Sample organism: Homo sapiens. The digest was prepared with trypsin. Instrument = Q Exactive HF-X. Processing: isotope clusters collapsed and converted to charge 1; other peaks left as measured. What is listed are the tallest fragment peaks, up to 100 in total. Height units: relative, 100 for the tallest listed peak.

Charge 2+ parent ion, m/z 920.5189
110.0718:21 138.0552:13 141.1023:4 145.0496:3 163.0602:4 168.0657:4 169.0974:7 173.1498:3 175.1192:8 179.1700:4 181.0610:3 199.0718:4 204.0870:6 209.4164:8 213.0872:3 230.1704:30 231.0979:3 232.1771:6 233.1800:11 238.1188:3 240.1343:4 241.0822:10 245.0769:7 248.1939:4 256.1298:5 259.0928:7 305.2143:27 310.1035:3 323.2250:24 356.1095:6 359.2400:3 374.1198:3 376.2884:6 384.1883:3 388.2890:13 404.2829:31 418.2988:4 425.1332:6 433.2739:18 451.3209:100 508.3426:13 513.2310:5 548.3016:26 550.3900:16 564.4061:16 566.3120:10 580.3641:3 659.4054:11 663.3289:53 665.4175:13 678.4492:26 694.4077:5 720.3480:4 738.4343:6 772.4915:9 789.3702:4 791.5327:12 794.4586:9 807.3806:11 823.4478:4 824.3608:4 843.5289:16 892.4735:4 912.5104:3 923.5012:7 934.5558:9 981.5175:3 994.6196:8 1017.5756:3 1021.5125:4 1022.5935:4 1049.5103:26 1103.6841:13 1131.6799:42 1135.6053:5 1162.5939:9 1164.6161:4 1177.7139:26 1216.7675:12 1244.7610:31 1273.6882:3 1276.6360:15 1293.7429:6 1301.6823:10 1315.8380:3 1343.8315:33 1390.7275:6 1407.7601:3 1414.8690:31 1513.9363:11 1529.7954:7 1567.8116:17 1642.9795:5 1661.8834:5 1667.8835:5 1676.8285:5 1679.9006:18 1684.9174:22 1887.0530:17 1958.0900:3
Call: [+304.2071]-QDN[+0.9840]GSIEINIK[+304.2071] (99%)
PTMs: a TMTpro tag on the N-terminus, deamidation on N3 and a TMTpro tag on K11; Formula: C67[13C]14H136N16[15N]4O27; Explained intensity: 33%; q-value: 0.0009; Protein match: LIM and calponin homology domains-containing protein 1 (LIMCH1, Q9UPQ0); Residues: 607-617; Protein's organism: Homo sapiens; Neutral mass: 1839.023 Da
Annotation:
- cleaved tag, 305.21
- b1, 433.27
- y1, 451.32
- b2, 548.30
- y2, 564.41
- b3, 663.33
- y3, 678.45
- b4, 720.35
- b5-18, 789.37
- y4, 791.53
- b5, 807.38
- a7, 1021.51
- b7, 1049.51
- b8, 1162.59
- y8, 1177.71
- b9, 1276.64
- y10, 1407.76